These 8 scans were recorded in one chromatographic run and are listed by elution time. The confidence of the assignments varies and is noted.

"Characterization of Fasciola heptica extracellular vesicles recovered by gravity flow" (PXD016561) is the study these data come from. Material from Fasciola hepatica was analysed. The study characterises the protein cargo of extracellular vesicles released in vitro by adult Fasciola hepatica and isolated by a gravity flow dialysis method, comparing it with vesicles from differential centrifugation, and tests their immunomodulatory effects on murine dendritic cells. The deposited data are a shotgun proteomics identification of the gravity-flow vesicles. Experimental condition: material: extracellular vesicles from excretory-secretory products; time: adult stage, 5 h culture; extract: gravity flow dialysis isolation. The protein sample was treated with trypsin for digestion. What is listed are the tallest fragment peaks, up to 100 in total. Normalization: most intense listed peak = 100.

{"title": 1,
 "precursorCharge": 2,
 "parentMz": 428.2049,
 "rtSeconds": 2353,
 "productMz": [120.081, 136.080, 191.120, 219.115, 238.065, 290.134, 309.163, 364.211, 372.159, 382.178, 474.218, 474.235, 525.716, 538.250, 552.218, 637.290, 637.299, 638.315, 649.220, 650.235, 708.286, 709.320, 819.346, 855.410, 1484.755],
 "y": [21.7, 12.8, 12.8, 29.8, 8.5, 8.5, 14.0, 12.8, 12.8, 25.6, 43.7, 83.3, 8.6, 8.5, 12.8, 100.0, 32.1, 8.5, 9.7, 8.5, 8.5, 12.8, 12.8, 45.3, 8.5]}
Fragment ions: 474.235: y4+; 637.290: y5+ +Y; 219.115: b2+ +FA; 382.178: b3+ +Y; 191.120: a2+; 120.081: F immonium
Best match: FAYPSDR
Probability correct: 0.75

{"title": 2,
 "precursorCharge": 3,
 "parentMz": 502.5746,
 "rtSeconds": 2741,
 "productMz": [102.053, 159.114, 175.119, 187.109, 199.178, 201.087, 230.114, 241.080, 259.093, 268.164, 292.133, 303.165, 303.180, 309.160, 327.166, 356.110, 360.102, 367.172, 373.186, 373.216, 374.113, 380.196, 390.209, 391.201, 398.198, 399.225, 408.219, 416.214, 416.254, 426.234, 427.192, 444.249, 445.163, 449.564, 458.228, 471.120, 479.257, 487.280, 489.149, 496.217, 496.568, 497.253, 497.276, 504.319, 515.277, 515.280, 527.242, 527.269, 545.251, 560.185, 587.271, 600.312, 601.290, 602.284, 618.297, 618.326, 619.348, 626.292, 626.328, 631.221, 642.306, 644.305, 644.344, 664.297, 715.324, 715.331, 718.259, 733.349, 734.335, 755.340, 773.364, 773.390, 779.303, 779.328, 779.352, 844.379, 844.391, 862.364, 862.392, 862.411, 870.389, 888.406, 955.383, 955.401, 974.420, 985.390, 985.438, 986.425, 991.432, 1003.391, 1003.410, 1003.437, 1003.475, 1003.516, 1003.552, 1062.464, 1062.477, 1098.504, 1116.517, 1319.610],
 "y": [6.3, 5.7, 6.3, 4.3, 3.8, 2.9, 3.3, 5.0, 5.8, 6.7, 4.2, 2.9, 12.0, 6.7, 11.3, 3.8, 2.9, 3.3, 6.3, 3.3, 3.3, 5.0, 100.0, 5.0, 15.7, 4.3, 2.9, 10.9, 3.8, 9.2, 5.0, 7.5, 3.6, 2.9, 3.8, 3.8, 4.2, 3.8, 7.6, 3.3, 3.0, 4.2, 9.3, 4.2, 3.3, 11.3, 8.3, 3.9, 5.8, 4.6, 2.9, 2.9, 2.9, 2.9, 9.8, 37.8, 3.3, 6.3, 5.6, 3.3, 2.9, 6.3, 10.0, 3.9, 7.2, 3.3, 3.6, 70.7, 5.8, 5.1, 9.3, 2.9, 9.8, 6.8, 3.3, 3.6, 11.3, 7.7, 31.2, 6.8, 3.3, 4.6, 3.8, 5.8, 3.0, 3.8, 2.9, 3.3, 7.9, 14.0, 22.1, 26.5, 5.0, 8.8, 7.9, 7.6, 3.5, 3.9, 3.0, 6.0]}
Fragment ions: 175.119: y1+ +R; 303.180: y2+ +Q; 390.209: y3+ +S; 618.326: y5+ +DL; 733.349: y6+ +D; 367.172: y6++; 862.392: y7+ +E; 991.432: y8+ +E; 496.217: y8++; 1062.464: y9+ +A; 1319.610: y12+ +VSA; 187.109: b2+ +VS; 373.216: b4+ +VS; 444.249: b5+ +A; 515.280: b6+ +A; 773.364: b8+ +EE; 888.406: b9+ +D; 1003.410: b10+ +D; 1116.517: b11+ +L; 373.186: y3-NH3+; 600.312: y5-H2O+; 601.290: y5-NH3+; 715.331: y6-H2O+; 844.379: y7-H2O+; 974.420: y8-NH3+; 268.164: b3-H2O+; 426.234: b5-H2O+; 497.276: b6-H2O+; 870.389: b9-H2O+; 1098.504: b11-H2O+; 159.114: a2+; 416.254: a5+; 496.568: parent-H2O+++; 201.087: int(AE); 230.114: int(SAA); 259.093: int(EE); 360.102: int(EDD); 489.149: int(EEDD)
Best match: VSVSAAEEDDLSQR
Probability correct: 0.99

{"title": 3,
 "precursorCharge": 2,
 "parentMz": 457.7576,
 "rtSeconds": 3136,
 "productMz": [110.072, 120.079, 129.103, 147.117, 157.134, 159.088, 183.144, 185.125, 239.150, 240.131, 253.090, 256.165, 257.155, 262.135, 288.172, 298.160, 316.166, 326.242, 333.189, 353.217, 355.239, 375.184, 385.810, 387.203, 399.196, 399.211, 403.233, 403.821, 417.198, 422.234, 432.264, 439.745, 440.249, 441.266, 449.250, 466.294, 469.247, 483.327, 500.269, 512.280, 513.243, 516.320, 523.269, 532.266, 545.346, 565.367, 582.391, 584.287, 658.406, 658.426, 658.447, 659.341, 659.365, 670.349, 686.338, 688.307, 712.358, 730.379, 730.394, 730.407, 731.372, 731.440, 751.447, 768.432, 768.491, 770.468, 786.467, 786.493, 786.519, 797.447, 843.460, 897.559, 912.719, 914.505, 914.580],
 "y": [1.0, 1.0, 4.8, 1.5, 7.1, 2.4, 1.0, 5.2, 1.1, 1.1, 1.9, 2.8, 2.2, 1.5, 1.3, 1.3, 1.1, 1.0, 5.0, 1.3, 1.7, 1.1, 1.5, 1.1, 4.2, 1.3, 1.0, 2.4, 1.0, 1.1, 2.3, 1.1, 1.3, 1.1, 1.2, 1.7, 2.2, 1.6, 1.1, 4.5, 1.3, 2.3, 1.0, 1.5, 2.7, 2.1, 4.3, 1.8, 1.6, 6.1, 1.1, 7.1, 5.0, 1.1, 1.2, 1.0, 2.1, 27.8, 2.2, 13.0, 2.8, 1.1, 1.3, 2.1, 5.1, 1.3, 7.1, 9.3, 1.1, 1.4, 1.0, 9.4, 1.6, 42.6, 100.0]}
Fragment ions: 262.135: y2+ +DK; 399.196: y3+ +H; 512.280: y4+ +L; 659.341: y5+ +F; 730.394: y6+ +A; 843.460: y7+ +L; 422.234: y7++; 185.125: b2+ +AL; 256.165: b3+ +A; 403.233: b4+ +F; 516.320: b5+ +L; 129.103: y1-H2O+; 712.358: y6-H2O+; 157.134: a2+; 449.250: parent-NH3++; 914.505: parent+; 110.072: H immonium; 120.079: F immonium
Best match: ALAFLHDK
Probability correct: 0.90

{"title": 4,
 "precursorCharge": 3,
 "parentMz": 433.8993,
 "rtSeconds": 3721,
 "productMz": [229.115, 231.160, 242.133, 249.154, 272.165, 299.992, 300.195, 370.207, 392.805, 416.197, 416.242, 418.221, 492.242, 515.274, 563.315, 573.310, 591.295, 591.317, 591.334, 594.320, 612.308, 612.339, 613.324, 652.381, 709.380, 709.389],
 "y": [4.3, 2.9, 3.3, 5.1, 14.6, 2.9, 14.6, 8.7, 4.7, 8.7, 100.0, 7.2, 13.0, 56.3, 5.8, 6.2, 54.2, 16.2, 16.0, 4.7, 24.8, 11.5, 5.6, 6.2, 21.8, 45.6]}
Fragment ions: 418.221: y3+ +GWR; 515.274: y4+ +P; 709.380: y6+ +PP; 492.242: b4+; 591.317: b5+ +V; 573.310: b5-H2O+
Best match: KESFVPPPGWR
Probability correct: 0.90

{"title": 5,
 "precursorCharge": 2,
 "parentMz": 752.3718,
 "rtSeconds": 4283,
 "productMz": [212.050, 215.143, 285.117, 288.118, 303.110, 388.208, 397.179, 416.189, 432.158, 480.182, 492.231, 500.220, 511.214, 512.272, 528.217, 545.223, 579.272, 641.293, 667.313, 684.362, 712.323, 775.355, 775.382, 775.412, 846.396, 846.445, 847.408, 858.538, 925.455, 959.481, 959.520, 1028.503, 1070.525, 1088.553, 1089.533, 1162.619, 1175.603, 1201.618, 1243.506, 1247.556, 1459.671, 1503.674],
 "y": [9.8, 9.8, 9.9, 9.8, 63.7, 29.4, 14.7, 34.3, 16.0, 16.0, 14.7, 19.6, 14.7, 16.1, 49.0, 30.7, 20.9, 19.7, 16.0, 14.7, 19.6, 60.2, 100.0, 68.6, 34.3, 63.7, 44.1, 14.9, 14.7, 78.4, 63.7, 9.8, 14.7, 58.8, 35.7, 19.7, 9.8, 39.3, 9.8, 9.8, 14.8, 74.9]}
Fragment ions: 579.272: y5+; 775.382: y7+ +PV; 959.520: y9+ +LA; 1088.553: y10+ +E; 1201.618: y11+ +L; 303.110: b3+ +MGN; 416.189: b4+ +L; 1070.525: y10-H2O+; 528.217: b5-NH3+; 641.293: b6-NH3+; 712.323: b7-NH3+
Best match: MGNLELAPVEDSTK
Probability correct: 0.90

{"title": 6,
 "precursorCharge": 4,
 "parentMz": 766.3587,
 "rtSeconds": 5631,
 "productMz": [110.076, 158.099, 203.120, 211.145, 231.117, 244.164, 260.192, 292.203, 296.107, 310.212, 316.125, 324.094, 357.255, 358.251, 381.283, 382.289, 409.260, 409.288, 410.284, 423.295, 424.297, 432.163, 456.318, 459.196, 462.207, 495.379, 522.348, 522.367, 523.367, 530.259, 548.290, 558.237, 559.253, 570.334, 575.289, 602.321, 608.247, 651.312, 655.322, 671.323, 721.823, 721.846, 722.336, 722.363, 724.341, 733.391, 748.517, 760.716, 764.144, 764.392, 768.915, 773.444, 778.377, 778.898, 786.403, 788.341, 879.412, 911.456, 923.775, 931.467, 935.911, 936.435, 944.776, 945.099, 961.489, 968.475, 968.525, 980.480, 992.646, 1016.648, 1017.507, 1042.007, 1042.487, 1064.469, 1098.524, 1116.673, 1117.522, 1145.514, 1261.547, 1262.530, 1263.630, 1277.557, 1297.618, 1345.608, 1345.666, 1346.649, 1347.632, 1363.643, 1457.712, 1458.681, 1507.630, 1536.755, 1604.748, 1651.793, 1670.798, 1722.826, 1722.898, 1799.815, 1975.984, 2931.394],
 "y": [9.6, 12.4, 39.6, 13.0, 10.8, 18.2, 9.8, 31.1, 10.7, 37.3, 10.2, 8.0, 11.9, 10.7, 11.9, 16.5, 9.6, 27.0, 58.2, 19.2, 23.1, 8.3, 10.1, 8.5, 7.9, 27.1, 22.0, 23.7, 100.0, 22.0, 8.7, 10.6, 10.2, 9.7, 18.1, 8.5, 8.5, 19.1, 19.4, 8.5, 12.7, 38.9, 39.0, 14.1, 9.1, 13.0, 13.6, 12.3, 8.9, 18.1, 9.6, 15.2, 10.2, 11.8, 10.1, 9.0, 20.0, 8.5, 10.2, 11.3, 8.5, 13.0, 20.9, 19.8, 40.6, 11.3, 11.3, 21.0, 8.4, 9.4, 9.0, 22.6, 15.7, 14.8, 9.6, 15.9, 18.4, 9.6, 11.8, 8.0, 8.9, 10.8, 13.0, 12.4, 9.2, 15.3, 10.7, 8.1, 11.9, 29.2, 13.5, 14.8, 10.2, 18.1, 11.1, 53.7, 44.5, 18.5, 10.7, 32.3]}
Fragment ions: 651.312: y5+; 764.392: y6+ +I; 879.412: y7+ +D; 980.480: y8+ +T; 1117.522: y9+ +H; 1345.608: y11+ +PM; 721.846: y12++ +P; 778.377: y13++ +L; 1670.798: y14+ +D; 1799.815: y15+ +E; 935.911: y16++ +A; 944.776: y24+++; 2931.394: y25+ +V; 231.117: b2+ +MV; 788.341: b7+; 1064.469: b9+ +IY; 1507.630: b13+; 203.120: a2+
Best match: MVSM(ox)SVHIYQAEDLPPMHTDISNQFR
Probability correct: 0.75
Other candidates: M(ox)VSMSVHIYQAEDLPPMHTDISNQFR, 0.20
The fragments leave the site open.

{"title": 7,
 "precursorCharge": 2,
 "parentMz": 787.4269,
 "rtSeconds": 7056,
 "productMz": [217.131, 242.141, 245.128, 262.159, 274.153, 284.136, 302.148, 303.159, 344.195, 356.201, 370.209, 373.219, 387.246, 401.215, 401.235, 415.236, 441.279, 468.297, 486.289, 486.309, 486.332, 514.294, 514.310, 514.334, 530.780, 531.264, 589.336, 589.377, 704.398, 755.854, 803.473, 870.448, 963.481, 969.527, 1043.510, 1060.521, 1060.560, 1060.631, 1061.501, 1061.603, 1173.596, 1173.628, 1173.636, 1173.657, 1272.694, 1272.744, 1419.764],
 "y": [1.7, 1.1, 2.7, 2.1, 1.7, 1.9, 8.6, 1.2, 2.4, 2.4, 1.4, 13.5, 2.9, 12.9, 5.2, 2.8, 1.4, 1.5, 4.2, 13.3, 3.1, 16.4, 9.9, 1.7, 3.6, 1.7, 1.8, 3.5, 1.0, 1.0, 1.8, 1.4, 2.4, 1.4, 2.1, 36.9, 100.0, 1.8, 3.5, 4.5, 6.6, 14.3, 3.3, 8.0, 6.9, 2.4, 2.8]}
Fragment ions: 704.398: y6+; 1060.560: y10+; 530.780: y10++; 1173.657: y11+ +L; 514.294: b5+; 870.448: b9+; 486.289: a5+; 344.195: int(QKS)
Best match: LSEALGAVEQKSVDK
Probability correct: 0.60

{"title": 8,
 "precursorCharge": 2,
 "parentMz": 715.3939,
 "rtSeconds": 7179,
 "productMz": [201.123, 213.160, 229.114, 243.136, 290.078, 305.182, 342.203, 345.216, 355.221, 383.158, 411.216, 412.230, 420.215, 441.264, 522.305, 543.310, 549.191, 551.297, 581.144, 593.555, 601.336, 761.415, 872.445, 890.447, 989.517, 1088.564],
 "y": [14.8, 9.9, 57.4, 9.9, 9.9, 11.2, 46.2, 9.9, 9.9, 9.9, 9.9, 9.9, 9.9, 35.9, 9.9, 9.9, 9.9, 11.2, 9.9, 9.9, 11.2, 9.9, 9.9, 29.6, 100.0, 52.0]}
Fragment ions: 305.182: y3+ +TGK; 420.215: y4+ +D; 761.415: y7+ +DII; 890.447: y8+ +E; 989.517: y9+ +V; 1088.564: y10+ +V; 601.336: y11++ +L; 229.114: b2+ +DL; 342.203: b3+ +L; 441.264: b4+ +V; 872.445: y8-H2O+; 201.123: a2+; 213.160: int(LV)
Best match: DLLVVEDIIDTGK
Probability correct: 0.99